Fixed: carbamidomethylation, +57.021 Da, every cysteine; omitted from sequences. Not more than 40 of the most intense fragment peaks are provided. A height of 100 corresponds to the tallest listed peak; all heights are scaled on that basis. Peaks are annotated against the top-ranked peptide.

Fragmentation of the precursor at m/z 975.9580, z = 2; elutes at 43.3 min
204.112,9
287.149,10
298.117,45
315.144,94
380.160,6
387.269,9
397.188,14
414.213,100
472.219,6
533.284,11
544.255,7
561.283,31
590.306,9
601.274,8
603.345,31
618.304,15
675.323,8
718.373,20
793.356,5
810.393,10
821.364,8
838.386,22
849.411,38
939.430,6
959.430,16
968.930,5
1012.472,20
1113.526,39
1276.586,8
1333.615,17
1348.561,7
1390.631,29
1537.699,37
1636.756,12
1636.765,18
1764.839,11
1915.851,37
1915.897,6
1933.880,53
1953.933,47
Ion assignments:
y3: 387.269
y5: 603.345
y6: 718.373
y7: 849.411
y8: 1012.472
y9: 1113.526
y10: 1276.586
y11: 1333.615
y12: 1390.631
y13: 1537.699
y14: 1636.765
y15: 1764.839
b2: 315.144
b3: 414.213
b4: 561.283
b5: 618.304
b6: 675.323
b7: 838.386
b8: 939.430
b11: 1348.561
b2-NH3: 298.117
b3-NH3: 397.188
b4-NH3: 544.255
b5-NH3: 601.274
b7-NH3: 821.364
a2: 287.149
a4: 533.284
a5: 590.306
a7: 810.393
Call: WQVFGGYTYMDSELVR
Certainty: confident
Matched intensity: 77%
Bonds covered: 12 of 15
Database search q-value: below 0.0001
From protein: TonB-dependent receptor (CCNA_00028, A0A0H3C5S7)
Order not fixed by the main ion series: S12-E13, L14-R16

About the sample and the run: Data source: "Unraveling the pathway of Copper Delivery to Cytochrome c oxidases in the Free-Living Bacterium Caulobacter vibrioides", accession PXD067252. The material is from Caulobacter vibrioides NA1000. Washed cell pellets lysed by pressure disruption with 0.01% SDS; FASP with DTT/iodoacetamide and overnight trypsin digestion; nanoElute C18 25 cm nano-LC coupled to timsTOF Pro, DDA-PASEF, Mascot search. Sample conditions: strain: NA1000; material: whole cells. The sample was digested using trypsin. Data acquired on timsTOF Pro.